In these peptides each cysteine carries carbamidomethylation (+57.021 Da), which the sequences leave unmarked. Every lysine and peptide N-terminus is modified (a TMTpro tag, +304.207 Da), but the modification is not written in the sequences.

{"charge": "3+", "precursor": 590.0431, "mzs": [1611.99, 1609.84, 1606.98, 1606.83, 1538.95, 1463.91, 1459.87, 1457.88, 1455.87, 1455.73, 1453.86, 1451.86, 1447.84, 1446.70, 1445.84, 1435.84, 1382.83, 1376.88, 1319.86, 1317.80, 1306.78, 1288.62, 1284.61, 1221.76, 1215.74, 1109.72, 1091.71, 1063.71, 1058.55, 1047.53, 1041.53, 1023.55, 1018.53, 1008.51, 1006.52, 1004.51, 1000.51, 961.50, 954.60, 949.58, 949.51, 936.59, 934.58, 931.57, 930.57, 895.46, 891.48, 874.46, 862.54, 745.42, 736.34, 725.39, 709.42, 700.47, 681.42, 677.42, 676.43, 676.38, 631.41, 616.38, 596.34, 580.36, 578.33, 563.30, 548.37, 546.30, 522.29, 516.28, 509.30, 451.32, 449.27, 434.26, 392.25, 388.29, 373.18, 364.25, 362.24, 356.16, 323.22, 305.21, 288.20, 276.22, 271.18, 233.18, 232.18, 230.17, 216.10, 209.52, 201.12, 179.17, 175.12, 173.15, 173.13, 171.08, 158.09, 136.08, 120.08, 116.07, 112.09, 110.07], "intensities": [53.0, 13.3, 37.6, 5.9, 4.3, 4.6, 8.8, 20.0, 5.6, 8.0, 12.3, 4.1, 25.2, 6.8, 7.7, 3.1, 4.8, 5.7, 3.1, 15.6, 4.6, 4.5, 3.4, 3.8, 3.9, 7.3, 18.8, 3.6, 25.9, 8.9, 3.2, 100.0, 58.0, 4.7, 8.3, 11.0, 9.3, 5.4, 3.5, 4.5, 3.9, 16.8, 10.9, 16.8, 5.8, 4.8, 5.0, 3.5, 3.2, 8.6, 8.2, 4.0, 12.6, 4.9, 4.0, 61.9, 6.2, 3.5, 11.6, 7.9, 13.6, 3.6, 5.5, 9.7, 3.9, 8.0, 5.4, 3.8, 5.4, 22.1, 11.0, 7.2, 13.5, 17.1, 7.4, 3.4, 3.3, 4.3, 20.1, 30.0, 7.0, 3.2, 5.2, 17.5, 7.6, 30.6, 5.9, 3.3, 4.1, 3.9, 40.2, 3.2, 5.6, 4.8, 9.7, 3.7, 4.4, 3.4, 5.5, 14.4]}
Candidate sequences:
1. SGPIKPEK, probable, 90%
Mass error: -0.1 ppm; Cleavages seen: 6 of 7; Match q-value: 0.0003; From protein: Tudor domain-containing protein 3 (TDRD3, A0A9F2R6R0); Taxon: Python bivittatus; Order not shown by the fragments: P3-I4
Assigned peaks:
677.42: y(3)
305.21: whole tag
451.32: y(1)
1091.71: b(5)
1317.80: b(7)
392.25: b(1)
449.27: b(2)
1109.72: y(4)
1376.88: y(7)
580.36: y(2)
1063.71: a(5)
364.25: a(1)
1319.86: y(6)

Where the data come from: Sample species: Python bivittatus. Sample details: material: heart ventricle tissue; mixed: pooled feeding timepoints (TMT multiplex). Proteolytic enzyme: trypsin. The spectra were recorded on Q Exactive HF-X. Fragments with a clear isotope pattern were recalculated as singly charged ions.